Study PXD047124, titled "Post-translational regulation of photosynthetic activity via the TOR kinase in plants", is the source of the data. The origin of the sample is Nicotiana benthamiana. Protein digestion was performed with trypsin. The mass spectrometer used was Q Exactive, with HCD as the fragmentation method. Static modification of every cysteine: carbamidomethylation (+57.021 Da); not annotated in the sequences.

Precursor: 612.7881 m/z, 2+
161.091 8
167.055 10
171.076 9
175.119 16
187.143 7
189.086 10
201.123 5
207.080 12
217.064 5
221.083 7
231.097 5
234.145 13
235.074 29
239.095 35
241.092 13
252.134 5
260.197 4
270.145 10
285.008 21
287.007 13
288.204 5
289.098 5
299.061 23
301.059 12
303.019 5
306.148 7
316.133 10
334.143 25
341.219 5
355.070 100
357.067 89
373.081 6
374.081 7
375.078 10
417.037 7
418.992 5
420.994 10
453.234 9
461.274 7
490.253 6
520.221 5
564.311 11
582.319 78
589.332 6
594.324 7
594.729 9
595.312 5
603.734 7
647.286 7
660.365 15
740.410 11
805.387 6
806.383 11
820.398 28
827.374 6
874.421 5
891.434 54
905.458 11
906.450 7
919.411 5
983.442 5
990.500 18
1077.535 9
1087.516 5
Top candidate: M(+15.99)SVACAQNLSK
Reliability: secure
Could also be: none in contention
Calculated monoisotopic mass: 1223.5638 Da
Precursor mass error: -1.8 ppm
Matched intensity: 28%
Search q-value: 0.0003
Labelled peaks: y(2) = 234.145, y(4) = 461.274, y(5) = 589.332, y(6) = 660.365, y(7) = 820.398, y(8) = 891.434, y(9) = 990.500, y(10) = 1077.535, b(2) = 235.074, b(3) = 334.143, b(2)-CH4SO = 171.076, b(2)-H2O = 217.064, b(3)-CH4SO = 270.145, b(3)-H2O = 316.133, a(2) = 207.080, a(3) = 306.148